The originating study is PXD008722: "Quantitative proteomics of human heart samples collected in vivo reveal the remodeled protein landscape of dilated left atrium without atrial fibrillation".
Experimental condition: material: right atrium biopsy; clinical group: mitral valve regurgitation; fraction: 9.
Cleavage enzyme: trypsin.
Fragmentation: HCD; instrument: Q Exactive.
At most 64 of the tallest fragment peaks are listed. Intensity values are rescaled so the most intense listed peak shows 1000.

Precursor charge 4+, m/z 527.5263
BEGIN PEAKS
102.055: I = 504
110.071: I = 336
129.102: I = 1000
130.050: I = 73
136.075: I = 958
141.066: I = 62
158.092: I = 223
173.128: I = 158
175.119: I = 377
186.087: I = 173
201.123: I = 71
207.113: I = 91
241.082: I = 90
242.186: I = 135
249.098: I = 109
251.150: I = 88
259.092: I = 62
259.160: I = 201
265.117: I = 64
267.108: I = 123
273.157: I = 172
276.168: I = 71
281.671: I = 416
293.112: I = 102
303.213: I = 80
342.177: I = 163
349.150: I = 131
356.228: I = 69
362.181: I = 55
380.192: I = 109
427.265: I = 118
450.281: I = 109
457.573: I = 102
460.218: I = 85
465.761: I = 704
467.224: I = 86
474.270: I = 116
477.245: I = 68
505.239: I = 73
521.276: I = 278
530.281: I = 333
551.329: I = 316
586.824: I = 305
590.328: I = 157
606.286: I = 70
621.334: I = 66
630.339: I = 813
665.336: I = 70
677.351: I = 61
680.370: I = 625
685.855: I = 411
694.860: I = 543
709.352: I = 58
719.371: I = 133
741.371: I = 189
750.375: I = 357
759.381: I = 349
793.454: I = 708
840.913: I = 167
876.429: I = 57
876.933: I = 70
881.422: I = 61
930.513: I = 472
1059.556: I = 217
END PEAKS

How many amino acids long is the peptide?
Peptide length = 17 residues.

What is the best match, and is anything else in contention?
LKNAYEESLEHLETFKR [secure, 99%]

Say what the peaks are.
  102.055 imm E
  110.071 imm H
  136.075 imm Y
  158.092 y_1-NH3
  173.128 SL-CO internal
  175.119 y_1
  186.087 NA internal
  201.123 SL internal
  241.082 EE-H2O internal
  242.186 b_2
  249.098 EH-H2O internal
  251.150 HL internal
  259.092 EE internal
  265.117 YE-CO internal
  267.108 EH internal
  276.168 y_4++
  293.112 YE internal
  303.213 y_2
  349.150 NAY internal
  356.228 b_3
  362.181 LEH-H2O internal
  380.192 LEH internal
  427.265 b_4
  450.281 y_3
  465.761 y_7++
  467.224 SLEH internal
  477.245 KNAY internal
  521.276 y_8-H2O++
  530.281 y_8++
  551.329 y_4
  586.824 y_9++
  590.328 b_5
  621.334 y_10-H2O++
  630.339 y_10++
  665.336 y_16+++
  680.370 y_5
  685.855 y_11-H2O++
  694.860 y_11++
  719.371 b_6
  750.375 y_12-H2O++
  759.381 y_12++
  793.454 y_6
  840.913 y_13++
  876.429 y_14++
  876.933 y_14++ iso1
  930.513 y_7
  1059.556 y_8

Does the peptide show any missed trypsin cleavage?
Yes, 2: after K2 and K16.

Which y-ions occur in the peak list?
y1, y2, y3, y4, y5, y6, y7, y8, y9, y10, y11, y12, y13, y14 and y16.